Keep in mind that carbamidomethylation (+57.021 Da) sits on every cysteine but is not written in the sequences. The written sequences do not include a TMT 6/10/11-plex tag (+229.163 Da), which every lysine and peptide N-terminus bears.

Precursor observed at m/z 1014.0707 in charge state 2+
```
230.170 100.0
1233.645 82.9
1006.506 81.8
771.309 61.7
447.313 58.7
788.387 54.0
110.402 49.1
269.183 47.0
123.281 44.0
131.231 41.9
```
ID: SIQDDAFINPHLAK, probability 80%
Precursor neutral mass: 2026.127 Da
Fragment annotation: 230.17 tag ion, 1233.65 b9, 1006.51 b7, 447.31 y2, 788.39 b5

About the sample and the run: Organism: Homo sapiens. Protein cleavage by trypsin.